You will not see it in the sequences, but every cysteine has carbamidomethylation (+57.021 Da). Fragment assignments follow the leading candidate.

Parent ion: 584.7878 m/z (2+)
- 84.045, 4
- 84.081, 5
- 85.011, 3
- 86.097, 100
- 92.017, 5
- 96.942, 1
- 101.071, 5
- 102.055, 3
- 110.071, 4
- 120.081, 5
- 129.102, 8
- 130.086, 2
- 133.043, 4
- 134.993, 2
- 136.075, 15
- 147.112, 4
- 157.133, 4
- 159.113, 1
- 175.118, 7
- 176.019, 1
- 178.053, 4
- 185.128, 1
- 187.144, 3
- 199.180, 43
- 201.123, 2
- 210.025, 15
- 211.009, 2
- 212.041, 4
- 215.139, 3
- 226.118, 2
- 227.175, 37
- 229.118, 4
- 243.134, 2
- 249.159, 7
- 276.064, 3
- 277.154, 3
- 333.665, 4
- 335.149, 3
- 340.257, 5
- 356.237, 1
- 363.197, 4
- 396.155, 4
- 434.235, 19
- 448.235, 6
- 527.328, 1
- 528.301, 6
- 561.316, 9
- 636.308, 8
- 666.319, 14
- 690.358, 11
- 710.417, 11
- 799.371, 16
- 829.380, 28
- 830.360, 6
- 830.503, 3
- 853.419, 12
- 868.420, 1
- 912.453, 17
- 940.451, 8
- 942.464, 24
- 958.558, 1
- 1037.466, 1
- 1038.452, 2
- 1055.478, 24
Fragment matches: 84.045 imm E-H2O; 86.097 imm L/I; 102.055 imm E; 133.043 imm C(cam); 136.075 imm Y; 175.118 y1+; 201.123 a2+; 229.118 b2+; 335.149 y2+; 448.235 y3+; 561.316 y4+; 690.358 y5+; 853.419 y6+; 940.451 y7+; 1037.466 y8-H2O+; 1038.452 y8-NH3+; 1055.478 y8+
Rank 1: IN[Deamidated]SYEILCR
Certainty: 0.99
Elemental formula: C50H81N13O17S; Precursor mass error: +1.4 ppm; Matched intensity: 38%; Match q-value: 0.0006; Order not shown by the fragments: none

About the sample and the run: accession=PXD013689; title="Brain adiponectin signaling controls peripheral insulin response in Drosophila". The sample was prepared from Drosophila melanogaster. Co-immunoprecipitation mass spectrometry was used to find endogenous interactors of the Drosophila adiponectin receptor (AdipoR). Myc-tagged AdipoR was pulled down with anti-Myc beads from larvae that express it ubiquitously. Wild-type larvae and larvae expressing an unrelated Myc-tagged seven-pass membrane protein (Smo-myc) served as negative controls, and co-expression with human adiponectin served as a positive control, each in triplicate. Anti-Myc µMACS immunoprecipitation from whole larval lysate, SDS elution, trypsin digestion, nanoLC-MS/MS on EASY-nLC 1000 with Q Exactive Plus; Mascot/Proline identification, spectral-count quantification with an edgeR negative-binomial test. Experimental condition: material: whole larvae lysate; extract: anti-Myc immunoprecipitation. The digesting enzyme was trypsin.